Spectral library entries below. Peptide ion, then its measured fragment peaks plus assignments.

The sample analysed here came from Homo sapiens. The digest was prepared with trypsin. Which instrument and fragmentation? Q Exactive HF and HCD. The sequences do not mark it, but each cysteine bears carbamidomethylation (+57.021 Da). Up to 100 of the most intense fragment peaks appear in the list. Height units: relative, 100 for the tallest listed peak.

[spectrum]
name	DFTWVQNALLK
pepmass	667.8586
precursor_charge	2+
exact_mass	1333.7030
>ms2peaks
120.081 = 46 [F immonium]
120.285 = 10
128.107 = 20
129.066 = 17
129.102 = 24 [y(1)-H2O]
130.065 = 16
130.086 = 19 [y(1)-NH3]
136.076 = 14
146.083 = 11
147.113 = 23 [y(1)]
159.091 = 56 [W immonium]
175.087 = 15
175.119 = 14
180.102 = 28
183.149 = 15
192.119 = 11
211.144 = 11
235.107 = 100 [a(2)]
238.513 = 12
258.161 = 13
260.138 = 28 [internal TW-CO]
260.196 = 26 [y(2)]
263.102 = 33 [b(2)]
285.556 = 9
288.133 = 23 [internal TW]
314.147 = 11 [internal QNA]
318.143 = 14
359.026 = 26
364.152 = 13 [b(3)]
558.362 = 14 [y(5)]
672.403 = 63
686.420 = 22 [y(6)]
749.398 = 12
785.494 = 51 [y(7)]
786.477 = 12
787.420 = 12
971.563 = 26 [y(8)]
1033.565 = 23
1072.601 = 14 [y(9)]
Confidence in the match: near certain, 99%

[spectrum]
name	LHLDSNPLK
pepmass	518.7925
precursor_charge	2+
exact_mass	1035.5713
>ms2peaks
72.081 = 25
84.045 = 8
84.081 = 29 [K-NH3 immonium]
86.097 = 100 [L/I immonium]
87.056 = 9 [N immonium]
102.055 = 8
107.050 = 7
110.071 = 58 [H immonium]
120.081 = 13
129.066 = 4
129.102 = 26 [y(1)-H2O]
130.086 = 15 [y(1)-NH3]
136.076 = 18
147.113 = 32 [y(1)]
149.044 = 5
166.061 = 44
167.056 = 9
175.119 = 22
178.053 = 6
178.135 = 17
183.149 = 7 [internal PL-CO]
185.164 = 7
208.783 = 17
211.144 = 5 [internal PL]
223.155 = 39 [a(2)]
234.124 = 35
251.150 = 69 [b(2)]
260.197 = 5 [y(2)]
286.104 = 4
299.061 = 40
344.977 = 8
357.247 = 38 [y(3)]
364.233 = 6 [b(3)]
415.039 = 7
462.252 = 15 [y(8)^2]
558.325 = 8 [y(5)]
567.250 = 17
637.268 = 6
673.347 = 16 [y(6)]
680.336 = 26 [b(6)]
786.432 = 32 [y(7)]
Confidence in the match: near certain, 99%

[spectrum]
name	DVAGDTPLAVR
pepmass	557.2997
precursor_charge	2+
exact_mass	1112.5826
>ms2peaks
84.045 = 32
84.081 = 25
86.097 = 80 [L/I immonium]
101.071 = 40
102.055 = 21
110.072 = 26
115.087 = 7
116.071 = 8
120.081 = 33
127.087 = 15
128.107 = 14
129.066 = 8
129.103 = 28
130.087 = 14
133.043 = 6
136.076 = 45
141.066 = 8
142.087 = 7
143.118 = 7
147.113 = 18
155.082 = 9
158.093 = 10 [y(1)-NH3]
159.077 = 6
162.092 = 16
169.097 = 10
171.113 = 6
173.092 = 8
173.129 = 10
175.119 = 73 [y(1)]
183.114 = 8
185.092 = 5
185.165 = 6
187.108 = 100 [a(2)]
187.144 = 48
190.097 = 6
197.129 = 8
199.181 = 8
201.123 = 13
203.101 = 6
203.119 = 11
212.103 = 24
213.086 = 6
215.102 = 36 [b(2)]
215.139 = 17
216.670 = 7
225.099 = 6
226.083 = 10
227.139 = 8
227.175 = 7
228.134 = 9 [internal VAG]
229.154 = 11
233.128 = 25
242.150 = 5
243.134 = 7
244.093 = 14 [internal AGD]
249.160 = 6
252.134 = 7
255.143 = 7
270.146 = 7
272.171 = 25
284.162 = 6
295.113 = 10
298.175 = 6
305.160 = 10
322.187 = 16
343.161 = 8 [b(4)]
343.208 = 18
345.225 = 5 [y(3)]
368.172 = 7
371.203 = 6
391.161 = 6
421.257 = 16
432.170 = 9
458.233 = 15
503.204 = 8
550.298 = 7
555.361 = 33 [y(5)]
586.238 = 9
604.258 = 10
612.381 = 7
624.173 = 6
647.322 = 7
656.407 = 28 [y(6)]
664.345 = 22
675.315 = 7
685.314 = 7
695.212 = 8
702.354 = 9
703.333 = 8
771.413 = 15
776.349 = 10
793.396 = 6
815.444 = 5
828.463 = 21 [y(8)]
852.388 = 12
882.435 = 6
886.471 = 5
894.438 = 7
899.492 = 37 [y(9)]
900.484 = 10
Confidence in the match: near certain, 99%

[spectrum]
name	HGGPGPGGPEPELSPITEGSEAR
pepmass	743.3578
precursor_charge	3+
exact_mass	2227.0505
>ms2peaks
166.834 = 7
173.129 = 8 [internal LS-CO]
173.461 = 7
175.119 = 15 [y(1)]
183.149 = 22 [internal PI-CO]
199.108 = 13 [internal PE-CO]
201.087 = 13 [internal EA]
201.123 = 17 [internal LS]
211.144 = 9 [internal PI]
215.137 = 8 [internal IT]
227.103 = 51 [internal PE]
246.157 = 14 [y(2)]
255.144 = 7
272.173 = 7
280.631 = 6 [b(7)^2]
291.167 = 7
340.186 = 7 [internal PEL]
406.183 = 10 [b(5)]
427.220 = 6 [internal PELS]
519.252 = 27 [y(5)]
560.262 = 7 [b(7)]
617.279 = 27 [b(8)]
648.296 = 19 [y(6)]
749.340 = 49 [y(7)]
750.352 = 11
815.386 = 7
825.369 = 9 [b(10)-H2O]
843.374 = 60 [b(10)]
853.462 = 12
862.432 = 14 [y(8)]
959.481 = 100 [y(9)]
1031.499 = 8
1046.512 = 32 [y(10)]
1069.469 = 23 [b(12)]
1127.567 = 7
1160.602 = 9
1251.574 = 10 [b(14)-H2O]
1269.578 = 13 [b(14)]
1270.586 = 16 [b(14) isotope]
1385.673 = 13 [y(13)]
2276.314 = 6
Confidence in the match: near certain, 99%

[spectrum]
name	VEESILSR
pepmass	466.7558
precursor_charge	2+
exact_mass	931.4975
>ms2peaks
65.269 = 2
69.070 = 2
70.066 = 32
72.081 = 72 [V immonium]
74.061 = 12
84.045 = 17 [E-H2O immonium]
84.081 = 19
86.060 = 4
86.097 = 100 [L/I immonium]
88.040 = 4
89.071 = 2
97.286 = 3
101.071 = 9
102.055 = 18 [E immonium]
104.601 = 2
107.049 = 3
110.071 = 16
112.087 = 8 [R-NH3 immonium]
115.086 = 3
116.071 = 4
119.082 = 7
120.081 = 24
128.107 = 6
129.066 = 5
129.102 = 21
130.066 = 4
130.087 = 12
131.082 = 3
136.076 = 18
141.066 = 3
141.102 = 4
143.117 = 6
145.097 = 6
147.113 = 14
155.081 = 4
155.118 = 3
157.109 = 3 [y(1)-H2O]
157.134 = 4
158.092 = 6 [y(1)-NH3]
169.097 = 4
169.133 = 5
173.128 = 13
175.119 = 31 [y(1)]
183.113 = 6
183.150 = 5
185.164 = 3
187.107 = 7
187.143 = 5
189.087 = 3 [internal ES-CO]
193.097 = 3
196.146 = 4
197.128 = 9
199.071 = 3 [internal ES-H2O]
199.181 = 4
201.088 = 4
201.124 = 48 [a(2)]
207.113 = 7
211.142 = 3
212.102 = 4
215.101 = 3
215.137 = 6
216.639 = 7
217.082 = 4 [internal ES]
229.119 = 14 [b(2)]
242.150 = 3
244.165 = 6
245.124 = 5 [y(2)-NH3]
262.151 = 18 [y(2)]
285.153 = 3
288.203 = 4
330.166 = 4 [a(3)]
375.237 = 13 [y(3)]
395.736 = 3
404.233 = 3
488.317 = 3 [y(4)]
508.274 = 3
575.353 = 19 [y(5)]
576.348 = 4
605.340 = 5
686.378 = 4 [y(6)-H2O]
704.393 = 34 [y(6)]
706.305 = 3
815.425 = 3 [y(7)-H2O]
833.438 = 8 [y(7)]
Confidence in the match: near certain, 99%